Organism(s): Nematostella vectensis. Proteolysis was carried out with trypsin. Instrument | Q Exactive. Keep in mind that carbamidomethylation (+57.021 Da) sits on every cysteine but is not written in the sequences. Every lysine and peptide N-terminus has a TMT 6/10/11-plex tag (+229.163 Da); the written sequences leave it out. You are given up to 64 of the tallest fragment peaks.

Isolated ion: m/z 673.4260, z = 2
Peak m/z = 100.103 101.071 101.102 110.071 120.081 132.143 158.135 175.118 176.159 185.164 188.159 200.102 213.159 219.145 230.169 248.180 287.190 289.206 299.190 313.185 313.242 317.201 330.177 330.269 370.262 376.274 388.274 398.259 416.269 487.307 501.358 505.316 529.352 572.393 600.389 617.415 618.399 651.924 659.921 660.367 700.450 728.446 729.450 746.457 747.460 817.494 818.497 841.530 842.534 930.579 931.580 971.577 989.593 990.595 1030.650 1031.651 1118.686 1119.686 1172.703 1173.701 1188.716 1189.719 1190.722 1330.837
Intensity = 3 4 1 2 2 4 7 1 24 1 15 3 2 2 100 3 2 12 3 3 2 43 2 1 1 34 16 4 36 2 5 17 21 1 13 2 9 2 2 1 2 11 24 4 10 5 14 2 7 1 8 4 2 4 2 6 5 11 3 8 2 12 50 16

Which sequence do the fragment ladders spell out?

The precursor ion (m/z 673.4260, charge 2+) has a neutral mass of 1344.837 Da.

y fragments, read from the C-terminus, starting with one water and one proton (19.018):
y1 376.274: +357.256 = K(+229.16)
y2 505.316: +129.042 = E
y3 618.399: +113.083 = L/I
y4 746.457: +128.058 = Q
y5 817.494: +71.037 = A
y6 930.579: +113.085 = L/I
Last y ion to whole peptide (MH+): 415.27 = maybe S + V, after taking off the terminal +229.16; order not shown

From a start of one proton (1.007), the b ions read from the N-terminal end:
b1 317.201: +316.194 = S with the terminal +229.16
b2 416.269: +99.068 = V
b3 529.352: +113.083 = L/I
b4 600.389: +71.037 = A
b5 728.446: +128.057 = Q
b6 841.530: +113.084 = L/I
The gap from the last b ion to the whole peptide (MH+, less water) is 486.30, which corresponds to maybe E + K(+229.16); order not shown

Peptide matched to the spectrum: SVLAQIEK, computed mass 1344.838 Da. Caveat: nothing in these steps tells L from I.

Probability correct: 99%
Annotated peaks: 101.071 [immonium Q]; 230.169 [tag ion]; 289.206 [a1]; 313.185 [int. LAQ]; 317.201 [b1]; 376.274 [y1]; 388.274 [a2]; 398.259 [b2-H2O]; 416.269 [b2]; 487.307 [y2-H2O]; 501.358 [a3]; 505.316 [y2]; 529.352 [b3]; 572.393 [a4]; 600.389 [b4]; 618.399 [y3]; 700.450 [a5]; 728.446 [b5]; 746.457 [y4]; 817.494 [y5]; 841.530 [b6]; 930.579 [y6]